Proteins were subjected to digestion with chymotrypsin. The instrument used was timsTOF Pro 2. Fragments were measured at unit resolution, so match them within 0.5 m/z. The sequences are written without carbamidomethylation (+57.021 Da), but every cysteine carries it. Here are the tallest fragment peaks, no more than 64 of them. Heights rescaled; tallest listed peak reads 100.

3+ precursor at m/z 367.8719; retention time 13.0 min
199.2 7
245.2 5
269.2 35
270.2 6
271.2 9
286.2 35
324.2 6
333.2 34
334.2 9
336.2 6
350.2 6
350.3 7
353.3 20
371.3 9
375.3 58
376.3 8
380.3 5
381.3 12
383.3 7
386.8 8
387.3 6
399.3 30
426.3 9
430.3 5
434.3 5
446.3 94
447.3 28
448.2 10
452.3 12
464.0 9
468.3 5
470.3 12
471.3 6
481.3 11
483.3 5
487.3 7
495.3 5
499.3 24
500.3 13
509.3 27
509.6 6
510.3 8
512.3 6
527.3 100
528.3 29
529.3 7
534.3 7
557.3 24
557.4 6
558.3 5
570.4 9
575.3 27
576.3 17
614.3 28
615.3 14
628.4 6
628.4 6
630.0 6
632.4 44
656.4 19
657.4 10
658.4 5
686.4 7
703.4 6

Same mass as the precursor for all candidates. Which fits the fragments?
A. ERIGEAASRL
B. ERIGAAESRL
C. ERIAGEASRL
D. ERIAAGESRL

C

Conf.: 99%
Peak identities: b2-NH3+ at 269.2 | y2-NH3+ at 271.2 | b2+ at 286.2 | a3+ at 371.3 | y3+ at 375.3 | y3+ 13C at 376.3 | b3-H2O+ at 381.3 | b3+ at 399.3 | y4+ at 446.3 | y4+ 13C at 447.3 | b4-H2O+ at 452.3 | b4+ at 470.3 | b5-H2O+ at 509.3 | b5+ at 527.3 | b5+ 13C at 528.3 | y5-H2O+ at 557.3 | y5+ at 575.3 | y6-H2O+ at 614.3 | y6-H2O+ 13C at 615.3 | y6+ at 632.4 | b6+ at 656.4 | b6+ 13C at 657.4 | y7+ at 703.4